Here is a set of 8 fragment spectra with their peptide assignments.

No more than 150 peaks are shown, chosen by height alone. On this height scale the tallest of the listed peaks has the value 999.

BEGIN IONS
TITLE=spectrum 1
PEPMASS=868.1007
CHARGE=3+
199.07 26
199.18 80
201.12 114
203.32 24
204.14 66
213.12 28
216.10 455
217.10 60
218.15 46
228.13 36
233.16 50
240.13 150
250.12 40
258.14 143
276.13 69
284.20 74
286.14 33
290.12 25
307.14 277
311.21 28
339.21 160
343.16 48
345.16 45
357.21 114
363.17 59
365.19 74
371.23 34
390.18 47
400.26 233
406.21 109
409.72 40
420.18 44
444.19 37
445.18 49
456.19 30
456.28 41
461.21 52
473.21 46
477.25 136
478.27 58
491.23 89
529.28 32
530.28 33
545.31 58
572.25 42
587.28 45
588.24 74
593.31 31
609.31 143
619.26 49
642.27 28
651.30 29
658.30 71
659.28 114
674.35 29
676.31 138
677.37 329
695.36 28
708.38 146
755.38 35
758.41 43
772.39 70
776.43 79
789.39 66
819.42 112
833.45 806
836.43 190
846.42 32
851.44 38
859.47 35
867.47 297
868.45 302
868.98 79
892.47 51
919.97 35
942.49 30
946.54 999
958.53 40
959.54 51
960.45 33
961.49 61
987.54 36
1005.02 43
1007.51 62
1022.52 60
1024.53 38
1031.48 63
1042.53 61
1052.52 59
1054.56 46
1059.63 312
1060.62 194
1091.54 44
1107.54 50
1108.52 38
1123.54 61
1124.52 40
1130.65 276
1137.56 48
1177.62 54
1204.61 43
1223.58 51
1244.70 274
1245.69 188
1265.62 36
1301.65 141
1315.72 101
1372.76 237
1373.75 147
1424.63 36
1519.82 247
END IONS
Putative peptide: GVTVVIGNHFYNYDSVQVMLM(ox)AK selected as M+1 [highly likely] or GVTVVIGNHFYN(deam)YDSVQVMLM(ox)AK [less likely]
Either deamidation, or the instrument picked a heavier isotope.
Source protein: Hemopexin (hpx, Q6PHG2)
Order taken from the database: G1-T3, I6-N12, D14-V16, A22-K23
Annotated peaks (best match):
218.15 y2
365.19 y3
478.27 y4
609.31 y5
708.38 y6
836.43 y7
1137.56 y10
258.14 b3
357.21 b4
456.28 b5
1301.65 b12
201.12 y2-NH3
545.31 y5-CH4SO
240.13 b3-H2O
339.21 b4-H2O
859.47 b9-H2O

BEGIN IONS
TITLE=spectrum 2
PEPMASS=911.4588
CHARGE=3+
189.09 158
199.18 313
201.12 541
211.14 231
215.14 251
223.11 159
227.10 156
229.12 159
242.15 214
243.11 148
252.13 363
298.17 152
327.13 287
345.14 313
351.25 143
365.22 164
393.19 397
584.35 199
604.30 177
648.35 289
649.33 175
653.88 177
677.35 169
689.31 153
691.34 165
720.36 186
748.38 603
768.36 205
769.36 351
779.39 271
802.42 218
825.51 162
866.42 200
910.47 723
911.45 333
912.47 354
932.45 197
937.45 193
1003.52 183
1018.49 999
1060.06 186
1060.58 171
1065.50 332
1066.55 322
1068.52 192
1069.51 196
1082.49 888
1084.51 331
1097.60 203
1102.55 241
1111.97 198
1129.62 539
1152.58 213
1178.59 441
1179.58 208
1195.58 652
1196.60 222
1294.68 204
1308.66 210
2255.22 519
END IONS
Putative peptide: LTAYEAVAEGFPATLITDSMAALAM(ox)R selected as M+3 [highly likely]
Source protein: Methylthioribose-1-phosphate isomerase (mri1, A9JRE2)
Order taken from the database: L1-T2, A3-A6, A8-F11, P12-T14, T17-D18, A21-L23, A24-R26
Annotated peaks:
393.19 y3
648.35 y6
779.39 y7
866.42 y8
1082.49 y10
1195.58 y11
1308.66 y12
215.14 b2
649.33 b6
748.38 b7
1152.58 b11
584.35 y6-CH4SO
1018.49 y10-CH4SO
242.15 internal AVA

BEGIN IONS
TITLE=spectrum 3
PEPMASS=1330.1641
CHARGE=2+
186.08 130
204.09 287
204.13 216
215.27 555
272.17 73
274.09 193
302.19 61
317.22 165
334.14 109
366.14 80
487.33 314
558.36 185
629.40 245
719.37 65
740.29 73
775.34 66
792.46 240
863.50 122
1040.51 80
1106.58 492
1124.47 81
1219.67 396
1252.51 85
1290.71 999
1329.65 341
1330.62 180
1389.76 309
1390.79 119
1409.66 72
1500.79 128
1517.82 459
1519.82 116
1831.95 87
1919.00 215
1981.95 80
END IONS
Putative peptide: GEFYNESSNLQVAINEAYAAGLIGK selected as M+1 [almost certain]
Source protein: NADH dehydrogenase [ubiquinone] flavoprotein 1, mitochondrial (ndufv1, Q6AZA2)
Order taken from the database: G1-F3, Y4-E6, S7-L10, N15-E16, G21-L22, G24-K25
Annotated peaks:
204.13 y2
317.22 y3
487.33 y5
558.36 y6
629.40 y7
792.46 y8
863.50 y9
1106.58 y11
1219.67 y12
1290.71 y13
1389.76 y14
1517.82 y15
1919.00 y19
334.14 b3
740.29 b6
1500.79 y15-NH3
1124.47 b10-NH3
1252.51 b11-NH3
1329.65 prec^2

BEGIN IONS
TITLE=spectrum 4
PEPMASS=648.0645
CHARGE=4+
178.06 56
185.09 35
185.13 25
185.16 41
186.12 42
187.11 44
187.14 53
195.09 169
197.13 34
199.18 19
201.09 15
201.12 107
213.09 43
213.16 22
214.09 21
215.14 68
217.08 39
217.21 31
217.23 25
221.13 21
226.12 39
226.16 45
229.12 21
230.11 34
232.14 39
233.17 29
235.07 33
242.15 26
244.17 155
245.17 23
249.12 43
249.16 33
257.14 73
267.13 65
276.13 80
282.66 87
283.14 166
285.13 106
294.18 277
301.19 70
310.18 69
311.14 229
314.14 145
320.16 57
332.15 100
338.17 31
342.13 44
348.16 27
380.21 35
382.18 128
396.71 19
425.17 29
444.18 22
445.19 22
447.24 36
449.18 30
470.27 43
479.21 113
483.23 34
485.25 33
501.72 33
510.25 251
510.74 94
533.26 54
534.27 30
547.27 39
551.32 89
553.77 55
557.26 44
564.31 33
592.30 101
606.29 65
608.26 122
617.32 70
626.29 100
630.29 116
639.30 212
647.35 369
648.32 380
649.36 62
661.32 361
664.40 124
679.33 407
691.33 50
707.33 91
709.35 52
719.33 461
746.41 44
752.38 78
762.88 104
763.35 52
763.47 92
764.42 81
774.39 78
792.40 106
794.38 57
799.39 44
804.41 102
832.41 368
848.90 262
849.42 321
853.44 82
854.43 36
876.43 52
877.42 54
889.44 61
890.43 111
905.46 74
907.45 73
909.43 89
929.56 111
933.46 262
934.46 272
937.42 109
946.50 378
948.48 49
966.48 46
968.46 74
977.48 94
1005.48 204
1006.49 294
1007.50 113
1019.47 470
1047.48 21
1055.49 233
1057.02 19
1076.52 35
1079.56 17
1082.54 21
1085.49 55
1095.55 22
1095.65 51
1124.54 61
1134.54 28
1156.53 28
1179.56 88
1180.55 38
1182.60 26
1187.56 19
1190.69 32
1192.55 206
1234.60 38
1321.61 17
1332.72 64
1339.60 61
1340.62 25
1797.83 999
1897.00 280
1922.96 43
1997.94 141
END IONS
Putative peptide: GHHFLSITGDK(cam)FHSDTIESEFK [highly likely]
Error: -0.3 ppm
Source protein: Hemopexin (hpx, Q6PHG2)
Order taken from the database: G1-H2, G9-D10, S19-E20, F21-K22
Annotated peaks:
294.18 y2
510.25 y4
639.30 y5
752.38 y6
853.44 y7
968.46 y8
1055.49 y9
1192.55 y10
1339.60 y11
762.88 y12^2
848.90 y14^2
1797.83 y15
1997.94 y17
195.09 b2
332.15 b3
479.21 b4
592.30 b5
679.33 b6
792.40 b7
396.71 b7^2
447.24 b8^2
533.26 b10^2
1321.61 y11-H2O
314.14 b3-H2O
661.32 b6-H2O
774.39 b7-H2O
764.42 a7
485.25 internal HFLS

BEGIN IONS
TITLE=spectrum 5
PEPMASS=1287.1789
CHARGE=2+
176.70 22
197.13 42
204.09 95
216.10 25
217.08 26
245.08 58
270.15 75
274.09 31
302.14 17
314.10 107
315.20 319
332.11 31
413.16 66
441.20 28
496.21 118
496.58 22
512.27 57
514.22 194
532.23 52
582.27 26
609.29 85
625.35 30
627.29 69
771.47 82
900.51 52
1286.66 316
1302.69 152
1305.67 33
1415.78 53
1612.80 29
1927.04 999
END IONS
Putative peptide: DESVTIPVSEVISSIDEPVFIPAK selected as M+2 [highly likely]
Source protein: Si:dkey-164f24.2 (si:dkey-164f24.2, A0A286Y8V3)
Order taken from the database: D1-E2, V4-T5, P7-V11, S13-D16, P18-I21, P22-K24
Annotated peaks:
315.20 y3
771.47 y7
900.51 y8
1302.69 y12
1415.78 y13
1927.04 y18
245.08 b2
332.11 b3
532.23 b5
314.10 b3-H2O
413.16 b4-H2O
514.22 b5-H2O
627.29 b6-H2O
217.08 a2
197.13 internal PV
441.20 internal DEPV
512.27 internal PVSEV

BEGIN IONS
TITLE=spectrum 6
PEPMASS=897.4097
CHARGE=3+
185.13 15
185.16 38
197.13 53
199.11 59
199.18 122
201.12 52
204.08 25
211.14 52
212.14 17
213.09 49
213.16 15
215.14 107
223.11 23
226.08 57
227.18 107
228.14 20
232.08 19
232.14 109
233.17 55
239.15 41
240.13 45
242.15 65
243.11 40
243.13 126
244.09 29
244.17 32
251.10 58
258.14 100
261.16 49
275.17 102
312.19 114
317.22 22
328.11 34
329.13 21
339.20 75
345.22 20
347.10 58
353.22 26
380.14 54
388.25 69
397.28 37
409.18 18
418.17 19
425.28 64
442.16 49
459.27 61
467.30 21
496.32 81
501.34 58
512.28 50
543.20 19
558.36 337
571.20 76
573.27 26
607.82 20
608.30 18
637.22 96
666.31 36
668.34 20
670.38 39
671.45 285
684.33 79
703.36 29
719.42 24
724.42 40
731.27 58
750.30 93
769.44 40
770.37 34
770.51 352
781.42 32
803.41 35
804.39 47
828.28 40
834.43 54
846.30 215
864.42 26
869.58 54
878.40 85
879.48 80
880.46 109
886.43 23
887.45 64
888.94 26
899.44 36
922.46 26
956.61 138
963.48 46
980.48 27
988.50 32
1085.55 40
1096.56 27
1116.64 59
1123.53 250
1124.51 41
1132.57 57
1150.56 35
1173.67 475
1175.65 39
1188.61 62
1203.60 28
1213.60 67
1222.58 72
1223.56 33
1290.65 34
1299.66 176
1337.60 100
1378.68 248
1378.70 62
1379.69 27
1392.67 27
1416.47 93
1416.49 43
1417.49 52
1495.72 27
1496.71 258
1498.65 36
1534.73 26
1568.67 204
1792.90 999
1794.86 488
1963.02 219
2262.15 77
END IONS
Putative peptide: LEEEDDDPDDNEVGC(cam)SVVIGLIQK selected as M+2 [highly likely] or LEEEDDDPDDN(deam)EVGC(cam)SVVIGLIQK selected as M+1 [less likely]
Either deamidation, or the instrument picked a heavier isotope.
Source protein: calpain-2 (capn2a, Q5BLH5)
Order taken from the database: L1-E2, E3-D6, P8-E12, Q23-K24
Annotated peaks (best match):
275.17 y2
388.25 y3
501.34 y4
558.36 y5
671.45 y6
770.51 y7
869.58 y8
956.61 y9
1116.64 y10
1173.67 y11
1223.56 y22^2
243.13 b2
731.27 b6
846.30 b7
1416.49 b12
258.14 y2-NH3
864.42 y16-H2O^2
828.28 b7-H2O
215.14 a2
328.11 internal DDP
397.28 internal IGLI
442.16 internal PDDN
571.20 internal PDDNE
1417.49 b12+i

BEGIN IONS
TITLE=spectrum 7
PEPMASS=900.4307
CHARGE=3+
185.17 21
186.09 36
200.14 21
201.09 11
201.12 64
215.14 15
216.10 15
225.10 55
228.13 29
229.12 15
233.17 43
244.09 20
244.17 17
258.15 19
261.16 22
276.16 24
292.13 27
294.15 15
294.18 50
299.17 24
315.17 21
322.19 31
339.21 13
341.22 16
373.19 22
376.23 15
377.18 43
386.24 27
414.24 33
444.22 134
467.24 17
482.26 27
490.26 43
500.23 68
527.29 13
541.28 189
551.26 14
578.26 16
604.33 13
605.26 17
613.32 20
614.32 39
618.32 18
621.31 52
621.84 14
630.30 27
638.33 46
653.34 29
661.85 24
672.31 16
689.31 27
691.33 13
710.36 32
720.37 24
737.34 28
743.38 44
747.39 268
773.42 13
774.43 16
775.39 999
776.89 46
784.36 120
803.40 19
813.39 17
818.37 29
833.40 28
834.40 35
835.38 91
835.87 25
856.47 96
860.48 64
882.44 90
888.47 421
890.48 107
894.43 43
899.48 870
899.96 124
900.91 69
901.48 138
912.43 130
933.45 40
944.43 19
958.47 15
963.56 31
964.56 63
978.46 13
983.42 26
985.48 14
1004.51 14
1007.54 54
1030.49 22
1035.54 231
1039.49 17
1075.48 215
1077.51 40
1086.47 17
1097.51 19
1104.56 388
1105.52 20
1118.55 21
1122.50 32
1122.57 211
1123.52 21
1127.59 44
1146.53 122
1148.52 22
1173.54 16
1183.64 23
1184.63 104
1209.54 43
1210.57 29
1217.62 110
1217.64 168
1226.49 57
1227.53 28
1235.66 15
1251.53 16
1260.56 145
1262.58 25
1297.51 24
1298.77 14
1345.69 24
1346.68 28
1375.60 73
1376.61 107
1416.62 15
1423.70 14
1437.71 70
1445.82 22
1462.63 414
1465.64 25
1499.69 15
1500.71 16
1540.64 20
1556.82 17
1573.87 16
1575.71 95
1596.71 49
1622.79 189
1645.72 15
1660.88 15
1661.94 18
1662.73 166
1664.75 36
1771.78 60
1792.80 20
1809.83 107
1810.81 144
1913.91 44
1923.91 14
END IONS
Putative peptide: RSEAPPHIFSISDNAYQYMLSDR selected as M+2 [almost certain]
Order taken from the database: R1-E3, S21-R23
Annotated peaks:
377.18 y3
490.26 y4
621.31 y5
784.36 y6
912.43 y7
1075.48 y8
1146.53 y9
1260.56 y10
1375.60 y11
1462.63 y12
1575.71 y13
1662.73 y14
1809.83 y15
1030.49 y17^2
373.19 b3
444.22 b4
541.28 b5
638.33 b6
775.39 b7
888.47 b8
1035.54 b9
1122.57 b10
1235.66 b11
618.32 b11^2
661.85 b12^2
1437.71 b13
1622.79 b15
1913.91 b17
894.43 y7-H2O
1645.72 y14-NH3
1792.80 y15-NH3
1262.58 y22-NH3^2
1104.56 b10-H2O
1217.64 b11-H2O
653.34 b12-NH3^2
710.36 b13-H2O^2
803.40 b15-NH3^2
747.39 a7
860.48 a8
1007.54 a9
186.09 internal NA
201.09 internal EA
201.12 internal SI
233.17 internal IF-CO
261.16 internal IF
292.13 internal YQ
1376.61 y11+i

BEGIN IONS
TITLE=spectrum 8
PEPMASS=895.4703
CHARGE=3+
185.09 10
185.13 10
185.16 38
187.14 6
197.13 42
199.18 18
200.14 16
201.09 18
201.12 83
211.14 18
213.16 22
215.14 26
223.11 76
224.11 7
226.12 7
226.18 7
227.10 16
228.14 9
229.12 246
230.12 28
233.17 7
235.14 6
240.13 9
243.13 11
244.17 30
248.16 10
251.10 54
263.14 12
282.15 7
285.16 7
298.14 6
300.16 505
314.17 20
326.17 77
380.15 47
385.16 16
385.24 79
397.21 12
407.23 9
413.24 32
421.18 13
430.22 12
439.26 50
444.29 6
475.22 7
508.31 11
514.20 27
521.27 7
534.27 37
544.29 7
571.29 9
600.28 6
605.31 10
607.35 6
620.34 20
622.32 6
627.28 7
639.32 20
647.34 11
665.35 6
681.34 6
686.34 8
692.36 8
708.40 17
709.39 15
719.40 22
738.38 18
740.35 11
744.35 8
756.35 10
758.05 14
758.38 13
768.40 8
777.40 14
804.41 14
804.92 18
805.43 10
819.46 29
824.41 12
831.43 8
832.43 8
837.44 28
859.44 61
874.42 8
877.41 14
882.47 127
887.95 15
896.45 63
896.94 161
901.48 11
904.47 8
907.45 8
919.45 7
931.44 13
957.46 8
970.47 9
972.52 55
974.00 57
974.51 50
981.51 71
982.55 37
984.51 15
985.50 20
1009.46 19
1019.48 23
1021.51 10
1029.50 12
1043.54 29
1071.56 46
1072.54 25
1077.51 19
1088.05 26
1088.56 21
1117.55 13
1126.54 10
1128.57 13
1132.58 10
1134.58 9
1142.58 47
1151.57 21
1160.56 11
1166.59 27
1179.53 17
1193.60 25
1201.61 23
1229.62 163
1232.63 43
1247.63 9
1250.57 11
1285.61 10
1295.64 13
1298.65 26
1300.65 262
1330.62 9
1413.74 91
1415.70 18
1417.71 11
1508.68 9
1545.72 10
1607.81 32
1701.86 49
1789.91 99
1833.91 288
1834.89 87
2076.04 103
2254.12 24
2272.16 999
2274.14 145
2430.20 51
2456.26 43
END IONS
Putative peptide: VEALPVELPEH(cam)IASASFETYAVVR [highly likely]
Error: +1.2 ppm
Order taken from the database: V1-E2, P9-E10, A21-R24
Annotated peaks:
444.29 y4
607.35 y5
708.40 y6
837.44 y7
984.51 y8
1071.56 y9
1142.58 y10
1229.62 y11
1300.65 y12
1413.74 y13
1607.81 y14
804.41 y14^2
1833.91 y16
974.00 y17^2
2076.04 y18
1088.05 y19^2
2272.16 y20
2456.26 y22
229.12 b2
300.16 b3
413.24 b4
1029.50 y18-H2O^2
2254.12 y20-H2O
282.15 b3-H2O
719.40 b13-H2O^2
201.12 a2
385.24 a4
185.13 internal AL
197.13 internal PV
201.09 internal EA
211.14 internal LP
215.14 internal EL-CO
227.10 internal PE
243.13 internal EL
314.17 internal EAL
326.17 internal PVE
421.18 internal PEH(cam)
439.26 internal LPVE
534.27 internal LPEH(cam)
605.31 internal PEH(cam)IA
665.35 internal PVELPE
230.12 b2+i
804.92 y14^2+i

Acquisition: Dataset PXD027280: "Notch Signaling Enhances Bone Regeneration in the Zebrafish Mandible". Organism of origin: Danio rerio. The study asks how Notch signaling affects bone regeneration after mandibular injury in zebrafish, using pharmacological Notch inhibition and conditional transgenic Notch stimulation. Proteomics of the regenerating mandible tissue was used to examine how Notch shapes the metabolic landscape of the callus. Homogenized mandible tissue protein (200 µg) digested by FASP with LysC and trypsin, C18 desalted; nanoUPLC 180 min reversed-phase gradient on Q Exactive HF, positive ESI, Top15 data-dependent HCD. Digestion protease: trypsin. Acquired on Q Exactive HF. Note that fragments of known charge are reported as if singly charged.